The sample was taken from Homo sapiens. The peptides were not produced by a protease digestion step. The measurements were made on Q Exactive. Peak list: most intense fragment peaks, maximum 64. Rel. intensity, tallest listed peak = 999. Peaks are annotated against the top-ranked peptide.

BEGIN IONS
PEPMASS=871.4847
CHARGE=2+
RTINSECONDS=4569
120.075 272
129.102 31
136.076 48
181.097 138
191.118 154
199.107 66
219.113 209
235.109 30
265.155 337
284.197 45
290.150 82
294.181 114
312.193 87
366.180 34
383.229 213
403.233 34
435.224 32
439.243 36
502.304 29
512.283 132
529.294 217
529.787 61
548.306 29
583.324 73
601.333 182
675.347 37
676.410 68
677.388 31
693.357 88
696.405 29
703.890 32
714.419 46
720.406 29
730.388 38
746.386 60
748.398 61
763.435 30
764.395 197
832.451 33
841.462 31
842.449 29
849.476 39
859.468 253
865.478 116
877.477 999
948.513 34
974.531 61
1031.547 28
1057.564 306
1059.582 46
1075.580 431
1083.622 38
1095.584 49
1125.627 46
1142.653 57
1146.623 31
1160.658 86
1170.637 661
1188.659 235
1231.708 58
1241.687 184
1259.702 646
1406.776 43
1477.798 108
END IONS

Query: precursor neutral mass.
Applying (m/z − 1.00728) × 2 yields 1740.955 Da.

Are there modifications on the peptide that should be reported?
No modifications to list.

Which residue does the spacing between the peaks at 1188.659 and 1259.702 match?
A difference of 71.043 is observed; it matches alanine (A), residue mass 71.037.

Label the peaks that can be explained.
{"265.155": "y2", "865.478": "y8", "693.357": "b6", "764.395": "b7", "877.477": "b8", "439.243": "b8^2+", "974.531": "b9", "1075.580": "b10", "1188.659": "b11", "1259.702": "b12", "1406.776": "b13", "703.890": "b13^2+", "1477.798": "b14", "512.283": "b5-H2O", "675.347": "b6-H2O", "746.386": "b7-H2O", "859.468": "b8-H2O", "1057.564": "b10-H2O", "1241.687": "b12-H2O", "1231.708": "a12", "181.097": "internal-PT-H2O", "191.118": "internal-AF-CO", "199.107": "internal-PT", "219.113": "internal-AF", "235.109": "internal-YA", "290.150": "internal-AFA", "294.181": "internal-LPT-H2O", "312.193": "internal-LPT", "366.180": "internal-FAF", "383.229": "internal-ALPT", "403.233": "internal-IAFA", "435.224": "internal-TVYA", "601.333": "internal-PTIAFA", "136.076": "imm. Y"}

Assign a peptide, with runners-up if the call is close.
NSKTVYALPTIAFAFV (98%)

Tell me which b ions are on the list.
b6, b7, b8, b9, b10, b11, b12, b13 and b14.

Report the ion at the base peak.
The peak at m/z 877.477 comes from b8, that is, the first 8 residues (NSKTVYAL), charge 1+.

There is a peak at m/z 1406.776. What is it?
The signal at m/z 1406.776 corresponds to b13, namely the first 13 residues (NSKTVYALPTIAF), charge 1+.

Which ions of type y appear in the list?
y2 and y8.